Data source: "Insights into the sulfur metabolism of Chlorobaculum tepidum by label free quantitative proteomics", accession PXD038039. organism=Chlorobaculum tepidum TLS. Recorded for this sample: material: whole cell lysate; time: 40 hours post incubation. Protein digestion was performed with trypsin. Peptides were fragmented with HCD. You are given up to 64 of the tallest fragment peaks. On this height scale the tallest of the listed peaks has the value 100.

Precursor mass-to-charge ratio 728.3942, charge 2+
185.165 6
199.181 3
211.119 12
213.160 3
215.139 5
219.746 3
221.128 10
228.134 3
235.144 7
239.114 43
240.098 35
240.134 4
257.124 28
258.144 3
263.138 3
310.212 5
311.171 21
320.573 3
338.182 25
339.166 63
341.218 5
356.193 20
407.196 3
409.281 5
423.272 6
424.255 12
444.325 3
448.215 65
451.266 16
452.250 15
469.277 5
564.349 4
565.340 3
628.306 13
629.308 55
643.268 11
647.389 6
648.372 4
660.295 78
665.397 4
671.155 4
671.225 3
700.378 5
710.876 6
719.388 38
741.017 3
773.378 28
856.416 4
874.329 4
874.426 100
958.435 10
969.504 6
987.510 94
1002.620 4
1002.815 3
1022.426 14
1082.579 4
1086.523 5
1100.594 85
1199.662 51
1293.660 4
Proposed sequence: QQVIITLPDGSER - 99%
Elemental formula: C62H106N18O22
Protein match: Threonine--tRNA ligase (thrS, Q8KAN0)
Residues: 9-21
Precursor neutral mass: 1454.774 Da
Order taken from the database: P8-D9, G10-R13
Identified fragments:
185.165 6 internal VI-CO
199.181 3 ?
211.119 12 ?
213.160 3 internal VI
215.139 5 internal IT
219.746 3 ?
221.128 10 ?
228.134 3 internal QV
235.144 7 ?
239.114 43 b2-H2O
240.098 35 b2-NH3
240.134 4 ?
257.124 28 b2
258.144 3 ?
263.138 3 ?
310.212 5 ?
311.171 21 ?
320.573 3 ?
338.182 25 b3-H2O
339.166 63 b3-NH3
341.218 5 internal QVI
356.193 20 b3
407.196 3 ?
409.281 5 ?
423.272 6 ?
424.255 12 ?
444.325 3 ?
448.215 65 y4
451.266 16 b4-H2O
452.250 15 b4-NH3
469.277 5 b4
564.349 4 b5-H2O
565.340 3 ?
628.306 13 ?
629.308 55 ?
643.268 11 y6-NH3
647.389 6 ?
648.372 4 ?
660.295 78 y6
665.397 4 b6-H2O
671.155 4 ?
671.225 3 ?
700.378 5 ?
710.876 6 ?
719.388 38 p-H2O++
741.017 3 ?
773.378 28 y7
856.416 4 y8-H2O
874.329 4 ?
874.426 100 y8
958.435 10 ?
969.504 6 y9-H2O
987.510 94 y9
1002.620 4 ?
1002.815 3 ?
1022.426 14 ?
1082.579 4 y10-H2O
1086.523 5 ?
1100.594 85 y10
1199.662 51 y11
1293.660 4 ?